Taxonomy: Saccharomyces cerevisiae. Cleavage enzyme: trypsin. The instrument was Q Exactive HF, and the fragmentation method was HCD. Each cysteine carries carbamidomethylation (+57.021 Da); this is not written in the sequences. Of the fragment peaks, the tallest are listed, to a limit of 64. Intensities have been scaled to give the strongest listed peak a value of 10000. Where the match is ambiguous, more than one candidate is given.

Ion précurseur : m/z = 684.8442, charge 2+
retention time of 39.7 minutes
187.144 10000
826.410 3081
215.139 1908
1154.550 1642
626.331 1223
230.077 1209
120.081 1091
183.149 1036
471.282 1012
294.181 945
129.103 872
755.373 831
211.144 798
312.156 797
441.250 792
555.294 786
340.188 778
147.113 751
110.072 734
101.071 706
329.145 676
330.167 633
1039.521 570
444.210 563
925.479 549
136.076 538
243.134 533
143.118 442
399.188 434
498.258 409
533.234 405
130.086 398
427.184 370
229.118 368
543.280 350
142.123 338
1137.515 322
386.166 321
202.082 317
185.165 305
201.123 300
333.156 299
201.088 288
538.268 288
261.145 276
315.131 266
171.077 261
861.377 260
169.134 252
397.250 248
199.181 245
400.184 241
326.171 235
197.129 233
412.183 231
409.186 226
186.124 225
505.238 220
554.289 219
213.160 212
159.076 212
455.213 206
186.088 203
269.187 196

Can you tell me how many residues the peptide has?
Number of residues: 12.

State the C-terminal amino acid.
Lysine, written K.

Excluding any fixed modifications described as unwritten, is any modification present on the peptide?
Nope.

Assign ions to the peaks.
y_1 (147.113) | y_2 (294.181) | y_3 (441.250) | y_4 (555.294) | y_5 (626.331) | y_6 (755.373) | y_7 (826.410) | y_8 (925.479) | y_9 (1039.521) | y_10 (1154.550) | b_2 (215.139) | b_3 (330.167) | b_4 (444.210) | b_5 (543.280) | y_1-H2O (129.103) | y_1-NH3 (130.086) | y_4-NH3 (538.268) | y_10-NH3 (1137.515) | b_2-H2O (197.129) | b_3-H2O (312.156) | b_4-NH3 (427.184) | a_2 (187.144) | int AN (186.088) | int AE (201.088) | int ID-CO (201.123) | int DN-CO (202.082) | int ID (229.118) | int DN (230.077) | int EAN (315.131) | int DNV (329.145) | int ANF (333.156) | int AEAN (386.166) | int DNVA (400.184) | int NFF (409.186) | F immonium (120.081)

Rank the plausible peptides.
1) TIDNVAEANFFK	very high

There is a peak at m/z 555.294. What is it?
You are looking at y_4 at m/z 555.294, which corresponds to the last 4 residues (NFFK), charge 1+.